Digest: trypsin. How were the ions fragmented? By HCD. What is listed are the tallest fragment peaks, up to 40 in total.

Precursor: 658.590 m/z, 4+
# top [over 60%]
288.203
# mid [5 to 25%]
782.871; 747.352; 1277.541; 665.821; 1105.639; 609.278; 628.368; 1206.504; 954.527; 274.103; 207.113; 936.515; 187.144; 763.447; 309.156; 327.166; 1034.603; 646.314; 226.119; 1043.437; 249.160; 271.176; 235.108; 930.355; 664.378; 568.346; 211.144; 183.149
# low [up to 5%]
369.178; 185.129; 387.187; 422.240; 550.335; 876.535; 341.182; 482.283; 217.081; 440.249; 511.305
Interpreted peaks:
- 288.203: y2 +LR
- 646.314: y5 +NED
- 609.278: y10^2+
- 665.821: y11^2+ +L
- 747.352: y12^2+ +Y
- 782.871: y13^2+ +A
- 274.103: b3 +GDT
- 387.187: b4 +I
- 628.368: b6 +KL
- 954.527: b10
- 271.176: y2-17
- 369.178: b4-18
- 936.515: b10-18
- 183.149: int(LP-28)
- 185.129: int(IA)
- 207.113: int(AY-28)
- 211.144: int(LP)
- 217.081: int(DT)
- 226.119: int(PAG)
- 235.108: int(AY)
- 327.166: int(PAGT)
- 440.249: int(PAGTI)
Proposed peptide: GDTIKLPAGTIAYLANRDDNEDLR, probability 0.90
Chemical formula: C112H183N33O40; Intensity explained: 69%; Cleavages seen: 10 of 23; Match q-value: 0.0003; Order not fixed by the main ion series: G1-T3, K5-L6, P7-T10, A15-D19, N20-D22, L23-R24